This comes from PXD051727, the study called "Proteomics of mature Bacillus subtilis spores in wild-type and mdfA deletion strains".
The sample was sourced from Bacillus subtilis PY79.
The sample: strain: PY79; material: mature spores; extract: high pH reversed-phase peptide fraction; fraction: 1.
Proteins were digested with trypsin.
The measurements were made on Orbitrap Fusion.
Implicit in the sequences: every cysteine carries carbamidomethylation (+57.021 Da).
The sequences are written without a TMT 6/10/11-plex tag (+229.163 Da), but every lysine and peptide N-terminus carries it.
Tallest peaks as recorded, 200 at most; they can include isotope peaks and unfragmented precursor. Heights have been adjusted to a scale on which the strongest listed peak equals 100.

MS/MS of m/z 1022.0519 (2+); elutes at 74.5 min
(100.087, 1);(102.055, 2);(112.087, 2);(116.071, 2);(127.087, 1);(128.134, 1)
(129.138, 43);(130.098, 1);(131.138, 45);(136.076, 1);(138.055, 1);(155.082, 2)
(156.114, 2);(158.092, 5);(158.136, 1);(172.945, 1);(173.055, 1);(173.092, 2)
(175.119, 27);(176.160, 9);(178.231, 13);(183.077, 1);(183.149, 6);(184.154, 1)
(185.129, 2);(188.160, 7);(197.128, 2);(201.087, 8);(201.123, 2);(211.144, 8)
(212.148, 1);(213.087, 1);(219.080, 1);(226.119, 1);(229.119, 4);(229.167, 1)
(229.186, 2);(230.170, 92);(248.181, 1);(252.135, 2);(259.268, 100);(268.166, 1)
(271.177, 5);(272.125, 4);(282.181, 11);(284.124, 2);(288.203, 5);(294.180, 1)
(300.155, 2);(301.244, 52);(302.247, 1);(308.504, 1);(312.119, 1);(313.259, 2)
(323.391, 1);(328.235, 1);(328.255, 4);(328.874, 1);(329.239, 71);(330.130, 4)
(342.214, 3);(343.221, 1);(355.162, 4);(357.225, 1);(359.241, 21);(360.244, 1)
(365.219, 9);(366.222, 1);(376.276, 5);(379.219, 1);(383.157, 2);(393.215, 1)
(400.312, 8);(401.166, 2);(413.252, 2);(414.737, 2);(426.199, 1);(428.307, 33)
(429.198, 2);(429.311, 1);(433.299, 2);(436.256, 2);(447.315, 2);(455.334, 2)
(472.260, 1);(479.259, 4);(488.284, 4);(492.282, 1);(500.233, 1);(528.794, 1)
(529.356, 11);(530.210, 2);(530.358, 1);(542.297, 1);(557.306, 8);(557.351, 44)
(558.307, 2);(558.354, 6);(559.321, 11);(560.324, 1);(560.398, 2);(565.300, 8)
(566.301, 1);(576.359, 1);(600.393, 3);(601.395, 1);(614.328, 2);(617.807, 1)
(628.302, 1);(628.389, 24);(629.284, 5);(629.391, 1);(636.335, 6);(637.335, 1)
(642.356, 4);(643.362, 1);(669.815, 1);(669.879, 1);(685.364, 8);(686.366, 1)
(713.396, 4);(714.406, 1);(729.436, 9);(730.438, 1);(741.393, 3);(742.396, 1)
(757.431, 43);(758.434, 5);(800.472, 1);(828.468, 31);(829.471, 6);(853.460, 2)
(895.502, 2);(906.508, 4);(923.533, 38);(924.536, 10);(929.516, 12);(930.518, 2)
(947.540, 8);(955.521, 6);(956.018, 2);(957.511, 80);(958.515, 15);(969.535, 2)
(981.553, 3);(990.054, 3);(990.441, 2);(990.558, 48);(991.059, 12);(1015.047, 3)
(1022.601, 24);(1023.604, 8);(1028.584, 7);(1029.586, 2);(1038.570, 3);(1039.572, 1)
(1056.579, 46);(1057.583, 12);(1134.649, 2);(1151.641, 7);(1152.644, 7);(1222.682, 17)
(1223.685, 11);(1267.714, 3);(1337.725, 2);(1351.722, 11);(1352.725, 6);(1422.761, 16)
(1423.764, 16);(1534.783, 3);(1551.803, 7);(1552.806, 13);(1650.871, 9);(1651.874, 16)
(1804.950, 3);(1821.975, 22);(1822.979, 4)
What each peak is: 175.119 y1 +R | 288.203 y2 +L | 359.241 y3 +A | 488.284 y4 +E | 559.321 y5 +A | 329.239 b1 +V | 428.307 b2 +V | 557.351 b3 +E | 628.389 b4 +A | 757.431 b5 +E | 828.468 b6 +A | 957.511 b7 +E | 1056.579 b8 +V | 158.092 y1-NH3 | 271.177 y2-NH3 | 342.214 y3-NH3 | 542.297 y5-NH3 | 642.356 y6-CH4SO | 713.396 y7-CH4SO | 923.533 y9-CH4SO | 1022.601 y10-CH4SO | 1151.641 y11-CH4SO | 1222.682 y12-CH4SO | 1351.722 y13-CH4SO | 1422.761 y14-CH4SO | 1551.803 y15-CH4SO | 1650.871 y16-CH4SO | 1038.570 b8-H2O | 301.244 a1 | 400.312 a2 | 529.356 a3 | 600.393 a4 | 729.436 a5 | 800.472 a6 | 929.516 a7 | 1028.584 a8 | 990.054 precursor-CH4SO++ | 173.092 internal-EA-CO | 183.077 internal-EA-H2O | 183.149 internal-PL-CO | 185.129 internal-LA | 197.128 internal-VP | 201.087 internal-EA | 201.123 internal-VE-CO | 211.144 internal-PL | 219.080 internal-AM[+15.9949] | 229.119 internal-VE | 272.125 internal-AEA | 282.181 internal-PLA | 300.155 internal-VEA | 312.119 internal-EAE-H2O | 330.130 internal-EAE | 401.166 internal-EAEA | 429.198 internal-VEAE | 102.055 imm(E) | 112.087 imm(R-NH3) | 230.170 intact tag | 128.134 tag reporter | 129.138 tag reporter | 131.138 tag reporter | 184.154 internal-PL-CO 13C | 212.148 internal-PL 13C | 302.247 a1 13C | 360.244 y3 13C | 429.311 b2 13C | 530.358 a3 13C | 558.354 b3 13C | 560.324 y5 13C | 601.395 a4 13C | 629.391 b4 13C | 643.362 y6-CH4SO 13C | 714.406 y7-CH4SO 13C | 730.438 a5 13C | 758.434 b5 13C | 829.471 b6 13C | 924.536 y9-CH4SO 13C | 930.518 a7 13C | 958.515 b7 13C | 1023.604 y10-CH4SO 13C | 1029.586 a8 13C | 1039.572 b8-H2O 13C | 1057.583 b8 13C | 1152.644 y11-CH4SO 13C | 1223.685 y12-CH4SO 13C | 1352.725 y13-CH4SO 13C | 1423.764 y14-CH4SO 13C | 1651.874 y16-CH4SO 13C
Candidate: VVEAEAEVPLAM[+15.9949]AEALR
Confidence: high
Precursor mass error: -1.4 ppm | Explained intensity: 72% | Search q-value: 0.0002 | Protein: Flotillin-like protein FloA (floA, P54466) | Residues: 276-292 | Observed mass: 2042.089 Da